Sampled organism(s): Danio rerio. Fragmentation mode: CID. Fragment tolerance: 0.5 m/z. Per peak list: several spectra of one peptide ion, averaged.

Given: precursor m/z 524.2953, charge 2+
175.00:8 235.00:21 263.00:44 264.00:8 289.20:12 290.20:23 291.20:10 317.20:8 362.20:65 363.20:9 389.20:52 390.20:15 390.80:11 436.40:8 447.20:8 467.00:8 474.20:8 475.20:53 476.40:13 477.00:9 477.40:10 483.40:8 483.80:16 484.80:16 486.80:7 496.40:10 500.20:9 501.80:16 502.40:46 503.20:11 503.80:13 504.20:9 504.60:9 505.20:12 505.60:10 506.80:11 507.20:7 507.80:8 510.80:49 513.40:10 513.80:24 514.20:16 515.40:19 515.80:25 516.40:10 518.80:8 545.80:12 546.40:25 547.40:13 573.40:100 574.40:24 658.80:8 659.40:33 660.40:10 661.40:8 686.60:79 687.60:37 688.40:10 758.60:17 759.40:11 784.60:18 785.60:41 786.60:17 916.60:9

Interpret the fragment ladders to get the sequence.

The precursor appears at m/z 524.2953 with charge 2+; its neutral mass is 1046.576 Da.

Here is the y series, read from the C-terminus and starting from water plus a proton (19.018):
y1 175.00: +155.98 = R
y2 290.20: +115.20 = D
y3 389.20: +99.00 = V
y4 502.40: +113.20 = L/I
y5 573.40: +71.00 = A
y6 686.60: +113.20 = L/I
y7 785.60: +99.00 = V
From the last y ion to the intact peptide (MH+): 261.98 = maybe D + F, or D + M(+15.99), or M + M, or V + Y; order not shown

b ions read from the N-terminal end; the starting point is a proton (1.007):
b2 263.00: +261.99 = maybe D + F, or D + M(+15.99), or M + M, or V + Y; order not shown
b3 362.20: +99.20 = V
b4 475.20: +113.00 = L/I
b5 546.40: +71.20 = A
b6 659.40: +113.00 = L/I
b7 758.60: +99.20 = V
MH+ minus water minus the last b ion: 270.97 = maybe D + R; order not shown

Partial sequence: [261.99]VLALVDR. Leu and Ile weigh the same, so both are written L.

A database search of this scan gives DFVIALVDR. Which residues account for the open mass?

261.99 Da is DF, whose residues add up to 262.095.
The whole peptide comes to 1046.576 Da, against 1046.576 measured.

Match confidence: high, 99%
Annotation: 175.00 (y1); 290.20 (y2); 389.20 (y3); 502.40 (y4); 573.40 (y5); 686.60 (y6); 785.60 (y7); 467.00 (y8^2+); 263.00 (b2); 362.20 (b3); 475.20 (b4); 546.40 (b5); 659.40 (b6); 758.60 (b7); 515.40 (precursor-18^2+); 363.20 (b3 13C); 390.20 (y3 13C); 476.40 (b4 13C); 503.20 (y4 13C); 574.40 (y5 13C); 660.40 (b6 13C); 687.60 (y6 13C); 759.40 (b7 13C); 786.60 (y7 13C)